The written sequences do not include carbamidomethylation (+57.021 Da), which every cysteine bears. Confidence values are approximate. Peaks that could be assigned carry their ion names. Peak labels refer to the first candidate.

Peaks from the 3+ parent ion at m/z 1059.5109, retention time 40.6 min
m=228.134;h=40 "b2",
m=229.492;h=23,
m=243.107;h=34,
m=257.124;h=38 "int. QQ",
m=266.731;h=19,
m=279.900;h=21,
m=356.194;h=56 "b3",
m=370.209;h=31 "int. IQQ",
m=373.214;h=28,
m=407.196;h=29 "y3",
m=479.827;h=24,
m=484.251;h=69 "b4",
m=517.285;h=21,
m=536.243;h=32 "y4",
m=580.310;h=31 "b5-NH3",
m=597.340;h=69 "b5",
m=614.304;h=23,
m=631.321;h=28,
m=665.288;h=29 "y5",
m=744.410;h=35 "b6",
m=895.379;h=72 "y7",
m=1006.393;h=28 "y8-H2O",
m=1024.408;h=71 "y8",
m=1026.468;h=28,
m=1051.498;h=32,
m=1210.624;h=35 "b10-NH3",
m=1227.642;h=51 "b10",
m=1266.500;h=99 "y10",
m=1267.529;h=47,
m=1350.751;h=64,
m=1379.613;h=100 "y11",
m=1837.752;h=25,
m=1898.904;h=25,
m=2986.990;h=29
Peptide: NIQQIFQQNILENDVLNQETEEEMEK, probability 99%
PTMs: none; Precursor error: +4.1 ppm; Backbone bonds with an ion: 13 of 25; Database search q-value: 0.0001; Neutral mass: 3175.511 Da; Order not fixed by the main ion series: N1-I2, Q7-I10, L11-V15, N17-Q18, T20-E21, M24-K26

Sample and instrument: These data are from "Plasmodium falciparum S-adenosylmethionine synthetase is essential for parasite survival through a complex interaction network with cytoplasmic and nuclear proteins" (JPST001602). Sample conditions: organism: Plasmodium falciparum; strain: NF54; extract: streptavidin pull-down of biotinylated proteins; method: nanoLC-MS/MS Orbitrap Exploris 480 DDA positive mode. Proteins were subjected to digestion with trypsin. The peptide ions were fragmented by HCD.